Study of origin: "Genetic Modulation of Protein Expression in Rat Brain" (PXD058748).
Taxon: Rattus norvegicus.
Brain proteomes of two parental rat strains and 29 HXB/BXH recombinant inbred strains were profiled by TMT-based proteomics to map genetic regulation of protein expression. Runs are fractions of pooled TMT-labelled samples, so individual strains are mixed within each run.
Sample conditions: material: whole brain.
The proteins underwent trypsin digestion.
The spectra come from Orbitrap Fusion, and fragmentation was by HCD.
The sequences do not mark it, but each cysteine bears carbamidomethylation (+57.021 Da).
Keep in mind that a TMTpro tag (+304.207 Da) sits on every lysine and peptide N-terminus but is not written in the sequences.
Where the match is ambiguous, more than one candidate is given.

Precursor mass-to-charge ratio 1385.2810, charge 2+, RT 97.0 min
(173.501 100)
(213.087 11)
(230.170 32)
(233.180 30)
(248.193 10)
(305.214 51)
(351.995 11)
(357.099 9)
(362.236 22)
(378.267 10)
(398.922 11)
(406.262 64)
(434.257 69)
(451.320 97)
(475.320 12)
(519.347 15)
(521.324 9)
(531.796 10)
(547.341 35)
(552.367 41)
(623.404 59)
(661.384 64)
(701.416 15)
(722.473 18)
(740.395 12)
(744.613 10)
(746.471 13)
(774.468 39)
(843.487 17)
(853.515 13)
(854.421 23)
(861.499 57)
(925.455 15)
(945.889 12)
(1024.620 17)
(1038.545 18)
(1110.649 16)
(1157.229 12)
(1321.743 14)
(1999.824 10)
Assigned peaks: 213.087 = int PD, 305.214 = cleaved tag, 406.262 = a(1), 434.257 = b(1), 451.320 = y(1), 519.347 = a(2), 547.341 = b(2), 552.367 = y(2), 623.404 = y(3), 661.384 = b(3), 722.473 = y(4), 746.471 = a(4), 774.468 = b(4), 843.487 = b(5)-H2O, 853.515 = y(5), 861.499 = b(5), 1110.649 = y(8)
Putative IDs: {"EINLSPDSTSVIVSGLMVATK": "high"}
Formula: C109[13C]14H211N25[15N]4O39S
Bonds covered: 11 of 20
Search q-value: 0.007
Source protein: Fibronectin (Fn1, P04937)
Protein positions: 1857-1877
Organism: Rattus norvegicus
Order taken from the database: P6-V13, S14-L16